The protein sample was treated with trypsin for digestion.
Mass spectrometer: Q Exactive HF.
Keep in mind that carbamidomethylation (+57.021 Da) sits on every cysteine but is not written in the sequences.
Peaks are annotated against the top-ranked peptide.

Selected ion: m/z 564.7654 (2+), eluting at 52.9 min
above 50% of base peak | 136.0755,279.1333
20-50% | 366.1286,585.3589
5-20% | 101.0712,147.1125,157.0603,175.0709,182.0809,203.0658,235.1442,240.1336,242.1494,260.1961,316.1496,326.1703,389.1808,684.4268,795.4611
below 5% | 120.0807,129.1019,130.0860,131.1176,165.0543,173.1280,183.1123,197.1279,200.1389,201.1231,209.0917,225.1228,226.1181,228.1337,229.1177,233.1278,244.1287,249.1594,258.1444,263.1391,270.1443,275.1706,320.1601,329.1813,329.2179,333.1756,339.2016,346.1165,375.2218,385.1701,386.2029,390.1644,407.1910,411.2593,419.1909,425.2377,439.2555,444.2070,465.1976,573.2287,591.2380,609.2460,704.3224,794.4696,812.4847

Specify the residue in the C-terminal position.
Y, tyrosine.

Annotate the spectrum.
y1 +Y 182.0809 | y2 +P 279.1333 | y3 +Q 407.1910 | b2 +SD 203.0658 | b3 +Y 366.1286 | b4 +V 465.1976 | b6 +GS 609.2460 | y3-H2O 389.1808 | y3-NH3 390.1644 | b6-H2O 591.2380 | b7-H2O 704.3224 | a2 175.0709 | int SI-CO 173.1280 | int SI-H2O 183.1123 | int SI 201.1231 | int QP 226.1181 | int YV-CO 235.1442 | int GSI-H2O 240.1336 | int IQ 242.1494 | int VGS 244.1287 | int GSI 258.1444 | int YV 263.1391 | int YVG 320.1601 | int SIQ 329.1813 | int IQP 339.2016 | int GSIQ 386.2029 | Imm-Q 101.0712 | Imm-Y 136.0755

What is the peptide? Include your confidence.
{"SDYVGSIQPY": "very strong, 99%"}